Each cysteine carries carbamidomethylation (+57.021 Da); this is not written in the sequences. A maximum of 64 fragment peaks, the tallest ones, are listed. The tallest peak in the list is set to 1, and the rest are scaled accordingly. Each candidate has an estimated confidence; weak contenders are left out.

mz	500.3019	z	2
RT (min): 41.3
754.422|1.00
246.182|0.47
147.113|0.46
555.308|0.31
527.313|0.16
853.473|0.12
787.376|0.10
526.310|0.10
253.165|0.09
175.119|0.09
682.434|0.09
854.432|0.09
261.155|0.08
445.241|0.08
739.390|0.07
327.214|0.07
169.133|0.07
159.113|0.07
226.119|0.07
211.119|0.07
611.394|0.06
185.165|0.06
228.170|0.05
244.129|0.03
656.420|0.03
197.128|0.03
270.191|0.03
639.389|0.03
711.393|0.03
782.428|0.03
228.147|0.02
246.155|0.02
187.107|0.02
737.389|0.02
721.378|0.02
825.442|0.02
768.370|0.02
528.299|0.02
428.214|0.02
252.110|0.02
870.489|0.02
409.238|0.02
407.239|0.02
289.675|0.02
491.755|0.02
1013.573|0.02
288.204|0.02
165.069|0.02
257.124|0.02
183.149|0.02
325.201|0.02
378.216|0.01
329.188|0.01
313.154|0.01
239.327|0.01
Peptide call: LRQQIDVK (confident)
PTMs: none
Monoisotopic mass: 998.5873 Da
Precursor mass error: +2.0 ppm
Bond coverage: 5 of 7
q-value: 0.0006
Protein match: HBS1-like protein (HBS1L, Q9Y450)
Species: Homo sapiens
Stretches of unproven order: L1-R2
Peak identities:
754.422|1.00 [b6]
246.182|0.47 [y2]
147.113|0.46 [y1]
555.308|0.31 [unassigned]
527.313|0.16 [unassigned]
853.473|0.12 [unassigned]
787.376|0.10 [unassigned]
526.310|0.10 [b4]
253.165|0.09 [b2-NH3]
175.119|0.09 [unassigned]
682.434|0.09 [unassigned]
854.432|0.09 [unassigned]
261.155|0.08 [unassigned]
445.241|0.08 [unassigned]
739.390|0.07 [unassigned]
327.214|0.07 [unassigned]
169.133|0.07 [unassigned]
159.113|0.07 [unassigned]
226.119|0.07 [unassigned]
211.119|0.07 [unassigned]
611.394|0.06 [unassigned]
185.165|0.06 [unassigned]
228.170|0.05 [y2-H2O]
244.129|0.03 [unassigned]
656.420|0.03 [unassigned]
197.128|0.03 [unassigned]
270.191|0.03 [b2]
639.389|0.03 [b5]
711.393|0.03 [unassigned]
782.428|0.03 [unassigned]
228.147|0.02 [unassigned]
246.155|0.02 [unassigned]
187.107|0.02 [unassigned]
737.389|0.02 [b6-NH3]
721.378|0.02 [unassigned]
825.442|0.02 [unassigned]
768.370|0.02 [unassigned]
528.299|0.02 [unassigned]
428.214|0.02 [unassigned]
252.110|0.02 [unassigned]
870.489|0.02 [unassigned]
409.238|0.02 [unassigned]
407.239|0.02 [unassigned]
289.675|0.02 [unassigned]
491.755|0.02 [unassigned]
1013.573|0.02 [unassigned]
288.204|0.02 [unassigned]
165.069|0.02 [unassigned]
257.124|0.02 [QQ internal]
183.149|0.02 [unassigned]
325.201|0.02 [unassigned]
378.216|0.01 [unassigned]
329.188|0.01 [unassigned]
313.154|0.01 [unassigned]
239.327|0.01 [unassigned]

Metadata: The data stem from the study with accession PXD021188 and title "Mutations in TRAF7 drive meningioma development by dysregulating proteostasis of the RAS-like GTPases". The biological material was derived from Homo sapiens. Sample details: material: primary meningeal cells; extract: tryptic digest, total proteome. Cleavage enzyme: trypsin. Acquisition instrument: Q Exactive HF.